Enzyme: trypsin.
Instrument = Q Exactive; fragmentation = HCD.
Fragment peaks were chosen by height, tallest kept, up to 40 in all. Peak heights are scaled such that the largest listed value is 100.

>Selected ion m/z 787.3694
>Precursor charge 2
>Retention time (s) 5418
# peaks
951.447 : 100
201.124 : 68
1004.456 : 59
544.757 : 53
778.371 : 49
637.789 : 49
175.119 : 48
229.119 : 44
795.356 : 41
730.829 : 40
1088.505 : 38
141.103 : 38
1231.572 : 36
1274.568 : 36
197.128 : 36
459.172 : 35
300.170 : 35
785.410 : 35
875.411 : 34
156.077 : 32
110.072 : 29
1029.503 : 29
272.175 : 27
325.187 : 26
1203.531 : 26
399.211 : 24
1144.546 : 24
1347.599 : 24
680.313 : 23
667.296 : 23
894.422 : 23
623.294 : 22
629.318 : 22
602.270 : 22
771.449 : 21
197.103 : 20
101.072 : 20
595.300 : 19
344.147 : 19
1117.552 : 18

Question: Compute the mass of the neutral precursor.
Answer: 1572.724 Da, obtained as 2 × (m/z − 1.00728).

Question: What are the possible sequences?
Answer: LWADHGVQAC(cam)FNR (99%)

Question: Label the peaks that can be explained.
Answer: imm(Q) 101.072, imm(H) 110.072, y1 175.119, a2 272.175, b2 300.170, y9++ 544.757, a5 595.300, y10++ 602.270, b5 623.294, y11++ 637.789, y5 667.296, b6 680.313, y12++ 730.829, prec-H2O++ 778.371, y6 795.356, y7 894.422, y8 951.447, y9 1088.505, y10 1203.531, y11 1274.568

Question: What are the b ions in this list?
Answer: b2, b5 and b6.